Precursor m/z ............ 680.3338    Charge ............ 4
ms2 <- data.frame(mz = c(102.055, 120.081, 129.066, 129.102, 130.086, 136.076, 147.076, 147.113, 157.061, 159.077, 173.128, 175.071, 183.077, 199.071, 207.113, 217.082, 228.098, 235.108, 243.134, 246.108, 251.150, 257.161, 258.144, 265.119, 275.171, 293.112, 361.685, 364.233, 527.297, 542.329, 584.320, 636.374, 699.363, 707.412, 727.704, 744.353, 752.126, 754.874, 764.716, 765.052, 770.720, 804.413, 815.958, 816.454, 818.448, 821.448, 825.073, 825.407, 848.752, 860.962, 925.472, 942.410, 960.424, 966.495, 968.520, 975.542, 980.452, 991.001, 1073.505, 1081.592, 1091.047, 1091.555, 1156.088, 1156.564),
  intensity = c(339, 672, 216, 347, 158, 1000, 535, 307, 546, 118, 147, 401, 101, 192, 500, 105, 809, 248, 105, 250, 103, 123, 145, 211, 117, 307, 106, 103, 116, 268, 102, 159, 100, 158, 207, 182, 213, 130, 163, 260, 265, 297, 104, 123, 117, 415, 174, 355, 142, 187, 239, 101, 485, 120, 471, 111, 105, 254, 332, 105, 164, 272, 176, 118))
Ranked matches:
- SSAYESLMEIVKNSAKDC[Carbamidomethyl]YPAVQK (confidence 99%)
Precursor error: +0.7 ppm | Protein's organism: Homo sapiens | Order taken from the database: S6-L7, K12-K16, D17-Y19, P20-V22
Peak annotations: 102.055 = imm E, 129.102 = y(1)-H2O, 130.086 = y(1)-NH3, 136.076 = imm Y, 147.076 = a(2), 147.113 = y(1), 157.061 = b(2)-H2O, 159.077 = SA internal, 175.071 = b(2), 199.071 = ES-H2O internal, 207.113 = AY-CO internal, 217.082 = ES internal, 228.098 = b(3)-H2O, 235.108 = AY internal, 243.134 = EI internal, 246.108 = b(3), 257.161 = y(2)-H2O, 258.144 = y(2)-NH3, 265.119 = YE-CO internal, 275.171 = y(2), 293.112 = YE internal, 542.329 = y(5), 727.704 = y(19)+++, 754.874 = y(13)++, 770.720 = y(20)+++, 804.413 = y(14)++, 825.073 = y(21)+++, 825.407 = y(21)+++ isotope, 848.752 = y(22)+++, 860.962 = y(15)++, 925.472 = y(16)++, 980.452 = y(8), 991.001 = y(17)++, 1091.047 = y(19)++, 1091.555 = y(19)++ isotope

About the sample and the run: In terms of species, the sample is from Homo sapiens. The sample: extract: whole proteome; method: triplex SILAC (light/medium/heavy), basic reversed-phase fractionation, Q Exactive; silac mix: light DMSO, medium lenalidomide 1 uM, heavy lenalidomide 10 uM; fraction: 03. Digestion of the proteins employed trypsin. MS/MS fragmentation: HCD.